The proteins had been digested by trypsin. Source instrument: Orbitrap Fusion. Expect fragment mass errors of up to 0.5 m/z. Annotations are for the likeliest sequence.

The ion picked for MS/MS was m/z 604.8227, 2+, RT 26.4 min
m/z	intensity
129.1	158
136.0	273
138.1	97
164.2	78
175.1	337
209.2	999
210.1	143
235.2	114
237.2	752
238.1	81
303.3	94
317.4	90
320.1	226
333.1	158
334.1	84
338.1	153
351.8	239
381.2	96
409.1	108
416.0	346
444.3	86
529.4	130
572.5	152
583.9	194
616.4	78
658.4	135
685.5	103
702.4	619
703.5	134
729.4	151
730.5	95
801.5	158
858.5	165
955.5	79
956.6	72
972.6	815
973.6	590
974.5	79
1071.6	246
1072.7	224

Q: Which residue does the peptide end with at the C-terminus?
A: Arginine, R.

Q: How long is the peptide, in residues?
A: 11 amino acid residues.

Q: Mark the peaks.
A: 175.1 -> y1 +R | 529.4 -> y5 | 658.4 -> y6 +E | 729.4 -> y7 +A | 858.5 -> y8 +E | 972.6 -> y9 +N | 1071.6 -> y10 +V | 237.2 -> b2 +HV | 955.5 -> y9-NH3 | 333.1 -> b3-H2O | 209.2 -> a2 | 973.6 -> y9 iso1

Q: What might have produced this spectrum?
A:
1) HVNEAEIVAAR, 99%

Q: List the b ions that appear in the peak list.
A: b2.

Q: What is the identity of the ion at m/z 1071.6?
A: Identity of m/z 1071.6: y10 - the last 10 residues (VNEAEIVAAR), charge 1+.

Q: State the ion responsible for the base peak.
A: At m/z 209.2 the ion is a2, which denotes the first 2 residues (HV), charge 1+, minus CO.